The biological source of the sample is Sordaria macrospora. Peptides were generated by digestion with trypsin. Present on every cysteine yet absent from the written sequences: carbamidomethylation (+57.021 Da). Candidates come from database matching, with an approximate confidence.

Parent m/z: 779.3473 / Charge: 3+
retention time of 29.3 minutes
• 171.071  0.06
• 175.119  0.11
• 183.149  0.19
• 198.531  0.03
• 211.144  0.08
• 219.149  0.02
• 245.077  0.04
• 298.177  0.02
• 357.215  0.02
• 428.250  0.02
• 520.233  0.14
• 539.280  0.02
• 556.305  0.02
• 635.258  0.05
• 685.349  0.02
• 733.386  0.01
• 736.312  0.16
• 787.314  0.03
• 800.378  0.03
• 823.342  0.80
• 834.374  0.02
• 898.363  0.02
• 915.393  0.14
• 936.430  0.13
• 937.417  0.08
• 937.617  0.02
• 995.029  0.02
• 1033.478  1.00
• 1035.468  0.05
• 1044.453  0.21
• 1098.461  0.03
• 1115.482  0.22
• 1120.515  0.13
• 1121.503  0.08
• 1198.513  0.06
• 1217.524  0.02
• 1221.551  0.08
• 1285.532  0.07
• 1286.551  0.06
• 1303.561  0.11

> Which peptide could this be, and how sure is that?
KLDAQEDDEATSPISTDETDR
Conf.: secure
Other possibilities: none in contention

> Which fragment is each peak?
y9 (1033.478); y7 (823.342); b10 (1115.482); b9 (1044.453); int(PI-CO) (183.149); y6 (736.312); b8 (915.393); y4 (520.233); y8 (936.430); y10 (1120.515); y1 (175.119); b12 (1303.561); y11 (1221.551); int(PI) (211.144); b12-H2O (1285.532); b12-NH3 (1286.551); b11-H2O (1198.513); y5 (635.258); int(ED) (245.077); b7 (800.378); b10-NH3 (1098.461); int(SPI) (298.177); b5 (556.305); b3 (357.215); b6 (685.349); b8-NH3 (898.363); b4 (428.250); b5-NH3 (539.280)

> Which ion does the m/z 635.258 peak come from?
The ion y5 gives the peak at m/z 635.258; it corresponds to the last 5 residues (DETDR), charge 1+.

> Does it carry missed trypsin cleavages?
Count: 1. Location: after K1.

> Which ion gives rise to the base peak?
The m/z 1033.478 peak is y9, meaning the last 9 residues (PISTDETDR), charge 1+.

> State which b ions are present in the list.
b3, b4, b5, b6, b7, b8, b9, b10 and b12.